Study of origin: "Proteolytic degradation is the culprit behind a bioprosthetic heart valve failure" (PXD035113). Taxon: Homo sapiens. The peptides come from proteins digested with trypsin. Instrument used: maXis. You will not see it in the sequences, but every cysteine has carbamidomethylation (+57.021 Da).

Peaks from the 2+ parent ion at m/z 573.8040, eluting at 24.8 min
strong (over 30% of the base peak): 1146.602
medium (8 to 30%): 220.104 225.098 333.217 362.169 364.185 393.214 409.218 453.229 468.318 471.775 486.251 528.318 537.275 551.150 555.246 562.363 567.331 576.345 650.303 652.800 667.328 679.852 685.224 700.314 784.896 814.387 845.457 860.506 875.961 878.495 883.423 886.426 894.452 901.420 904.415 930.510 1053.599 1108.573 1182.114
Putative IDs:
  HMLADVFSVK, probability 99%
Precursor mass error: +2.7 ppm
Matched intensity: 41%
Cleavages seen: 5 of 9
Source protein: Translin-associated protein X (TSNAX, Q99598)
Observed mass: 1145.593 Da
Stretches of unproven order: H1-M2, L3-A4, D5-V6, V9-K10
Annotated peaks:
1146.602 → precursor
814.387 → b7
667.328 → b6
883.423 → b8-H2O
878.495 → y8
364.185 → b3-H2O
453.229 → b4
901.420 → b8
333.217 → y3
362.169 → DVF internal